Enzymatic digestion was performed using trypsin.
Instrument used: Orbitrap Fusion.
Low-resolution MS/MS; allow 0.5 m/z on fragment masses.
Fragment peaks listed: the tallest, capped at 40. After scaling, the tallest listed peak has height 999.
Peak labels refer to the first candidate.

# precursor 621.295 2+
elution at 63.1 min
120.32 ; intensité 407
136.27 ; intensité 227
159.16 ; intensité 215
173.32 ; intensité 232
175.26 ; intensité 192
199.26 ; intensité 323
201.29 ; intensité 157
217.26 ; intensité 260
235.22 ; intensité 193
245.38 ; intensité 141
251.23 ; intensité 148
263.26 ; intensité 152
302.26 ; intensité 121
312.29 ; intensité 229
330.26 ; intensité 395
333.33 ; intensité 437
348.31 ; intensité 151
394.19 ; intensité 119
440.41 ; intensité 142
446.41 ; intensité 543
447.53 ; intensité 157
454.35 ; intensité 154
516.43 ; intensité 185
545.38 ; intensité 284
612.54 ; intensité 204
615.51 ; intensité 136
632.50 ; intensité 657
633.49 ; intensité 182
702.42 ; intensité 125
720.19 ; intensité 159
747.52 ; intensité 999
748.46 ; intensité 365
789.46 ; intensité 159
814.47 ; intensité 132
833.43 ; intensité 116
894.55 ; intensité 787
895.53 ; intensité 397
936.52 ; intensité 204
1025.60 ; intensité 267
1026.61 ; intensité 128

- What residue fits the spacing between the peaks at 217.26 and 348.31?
  Taking the difference yields 131.05, in agreement with methionine (M), residue mass 131.04.

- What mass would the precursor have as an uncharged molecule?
  1240.575 Da, i.e. (m/z − 1.00728) × 2.

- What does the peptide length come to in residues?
  11 residues long.

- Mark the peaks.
  175.26 y1+ +R | 333.33 y3+ +SA | 446.41 y4+ +I | 545.38 y5+ +V | 632.50 y6+ +S | 747.52 y7+ +D | 894.55 y8+ +F | 1025.60 y9+ +M | 217.26 b2+ +ES | 348.31 b3+ +M | 615.51 y6-NH3+ | 199.26 b2-H2O+ | 330.26 b3-H2O+ | 612.54 parent-H2O++ | 120.32 imm(F) | 447.53 y4+ 13C | 633.49 y6+ 13C | 748.46 y7+ 13C | 895.53 y8+ 13C | 1026.61 y9+ 13C

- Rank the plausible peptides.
  ESMFDSVISAR (confidence 0.99)

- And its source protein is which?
  Protein arginine N-methyltransferase PRMT10 (PRMT10, Q9MAT5), residues 152 to 162; the same sequence is also encoded elsewhere (other genes: 1).

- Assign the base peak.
  Peak at m/z 747.52, assigned y7+: the last 7 residues (DSVISAR), charge 1+.

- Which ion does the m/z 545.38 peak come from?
  The peak at m/z 545.38 belongs to y5+, i.e. the last 5 residues (VISAR), charge 1+.

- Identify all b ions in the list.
  b2 and b3.